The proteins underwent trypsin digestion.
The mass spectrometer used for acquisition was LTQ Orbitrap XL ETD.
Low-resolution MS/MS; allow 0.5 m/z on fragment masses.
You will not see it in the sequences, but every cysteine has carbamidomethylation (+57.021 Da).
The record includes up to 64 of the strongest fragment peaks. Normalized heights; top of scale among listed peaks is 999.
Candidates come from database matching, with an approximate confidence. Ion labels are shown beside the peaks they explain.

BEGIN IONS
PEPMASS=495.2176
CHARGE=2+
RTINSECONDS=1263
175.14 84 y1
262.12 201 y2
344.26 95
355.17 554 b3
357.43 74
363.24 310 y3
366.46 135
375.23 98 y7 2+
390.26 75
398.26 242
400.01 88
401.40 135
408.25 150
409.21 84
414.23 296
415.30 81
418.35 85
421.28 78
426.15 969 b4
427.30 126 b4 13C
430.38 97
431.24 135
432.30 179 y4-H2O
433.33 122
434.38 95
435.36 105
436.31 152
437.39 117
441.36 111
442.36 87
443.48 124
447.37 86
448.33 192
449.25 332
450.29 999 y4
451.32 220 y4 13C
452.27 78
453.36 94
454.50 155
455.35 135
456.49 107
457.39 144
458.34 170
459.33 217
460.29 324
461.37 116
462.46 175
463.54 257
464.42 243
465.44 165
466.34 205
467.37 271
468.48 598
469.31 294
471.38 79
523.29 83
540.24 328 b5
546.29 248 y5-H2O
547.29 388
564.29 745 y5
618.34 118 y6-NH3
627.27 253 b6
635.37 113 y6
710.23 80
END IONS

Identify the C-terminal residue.
Arginine, i.e. R.

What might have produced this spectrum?
[Gln->pyro-Glu]-QENANSTSR, near certain

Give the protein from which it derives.
RRM domain-containing protein (TCDM_01744, V5BNU6), residues 147 to 155.